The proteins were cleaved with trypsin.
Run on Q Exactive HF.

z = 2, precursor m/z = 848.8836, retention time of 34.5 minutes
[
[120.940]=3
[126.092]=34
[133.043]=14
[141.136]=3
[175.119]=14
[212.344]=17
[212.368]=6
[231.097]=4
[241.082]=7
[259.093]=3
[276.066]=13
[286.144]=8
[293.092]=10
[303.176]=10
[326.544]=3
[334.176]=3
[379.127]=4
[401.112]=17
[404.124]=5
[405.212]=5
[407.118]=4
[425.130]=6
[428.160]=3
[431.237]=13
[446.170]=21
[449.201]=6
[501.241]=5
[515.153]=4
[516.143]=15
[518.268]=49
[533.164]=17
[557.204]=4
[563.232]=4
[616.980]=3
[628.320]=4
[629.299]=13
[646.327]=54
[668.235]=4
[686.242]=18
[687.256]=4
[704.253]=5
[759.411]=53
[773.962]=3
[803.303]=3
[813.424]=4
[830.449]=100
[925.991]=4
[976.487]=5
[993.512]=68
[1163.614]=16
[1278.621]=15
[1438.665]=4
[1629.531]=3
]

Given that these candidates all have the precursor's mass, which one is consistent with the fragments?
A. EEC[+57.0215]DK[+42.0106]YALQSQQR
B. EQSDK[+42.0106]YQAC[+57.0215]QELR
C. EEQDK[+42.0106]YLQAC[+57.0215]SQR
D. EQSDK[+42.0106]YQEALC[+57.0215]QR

(A)
b and y ions matched: 12 for A, 1 for B, 4 for C and 2 for D.

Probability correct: 99%
Matched peaks:
126.09: immonium K(ac)-17
133.04: immonium C(cam)
175.12: y1
231.10: a2
241.08: b2-18
259.09: b2
276.07: internal C[+57.0215]D
303.18: y2
334.18: internal K[+42.0106]Y
401.11: b3-18
405.21: internal K[+42.0106]YA
431.24: y3
446.17: internal C[+57.0215]DK[+42.0106]
449.20: internal DK[+42.0106]Y
501.24: y4-17
516.14: b4-18
518.27: y4
628.32: y5-18
629.30: y5-17
646.33: y5
686.24: b5-18
704.25: b5
759.41: y6
813.42: y7-17
830.45: y7
976.49: y8-17
993.51: y8
1163.61: y9
1438.67: y11